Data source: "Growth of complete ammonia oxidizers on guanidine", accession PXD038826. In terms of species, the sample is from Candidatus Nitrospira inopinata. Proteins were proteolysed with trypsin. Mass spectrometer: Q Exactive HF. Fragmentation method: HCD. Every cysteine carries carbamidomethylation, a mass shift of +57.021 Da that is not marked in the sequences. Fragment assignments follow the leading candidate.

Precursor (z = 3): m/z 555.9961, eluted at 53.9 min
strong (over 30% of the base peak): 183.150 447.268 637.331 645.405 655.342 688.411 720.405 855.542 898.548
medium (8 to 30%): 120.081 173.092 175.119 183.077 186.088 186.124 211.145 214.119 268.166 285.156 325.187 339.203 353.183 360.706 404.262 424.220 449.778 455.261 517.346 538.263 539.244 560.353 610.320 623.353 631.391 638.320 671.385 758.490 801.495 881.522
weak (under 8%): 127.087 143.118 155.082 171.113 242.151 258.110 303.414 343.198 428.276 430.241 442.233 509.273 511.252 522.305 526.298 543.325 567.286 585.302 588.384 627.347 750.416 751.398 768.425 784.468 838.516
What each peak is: 175.119 [y1 +R], 447.268 [y3 +TK[+43.0058]], 560.353 [y4 +I], 631.391 [y5 +A], 688.411 [y6 +G], 801.495 [y7 +I], 898.548 [y8 +P], 449.778 [y8²⁺], 258.110 [b3 +EAG], 442.233 [b5 +LA], 655.342 [b7 +NV], 768.425 [b8 +L], 430.241 [y3-NH3], 543.325 [y4-NH3], 671.385 [y6-NH3], 784.468 [y7-NH3], 881.522 [y8-NH3], 183.077 [b2-H2O], 353.183 [b4-H2O], 424.220 [b5-H2O], 538.263 [b6-H2O], 539.244 [b6-NH3], 637.331 [b7-H2O], 638.320 [b7-NH3], 750.416 [b8-H2O], 751.398 [b8-NH3], 173.092 [a2], 627.347 [a7], 143.118 [GL-CO internal], 171.113 [GL internal], 183.150 [LP-CO internal], 186.088 [AN internal], 186.124 [NV-CO internal], 211.145 [LP internal], 214.119 [NV internal], 242.151 [AGL internal], 268.166 [PIG internal], 285.156 [ANV internal], 339.203 [PIGA internal], 343.198 [GAIT internal]
First choice: EAGLANVLPIGAITK[+43.0058]R [90%]
Modified residues: carbamylation on K15
Chemical formula: C73H128N22O22
Calculated monoisotopic mass: 1664.9574 Da
Bonds covered: 10 of 15
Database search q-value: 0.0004
Observed mass: 1664.966 Da
Order taken from the database: E1-G3, L4-A5, N6-V7, T14-K15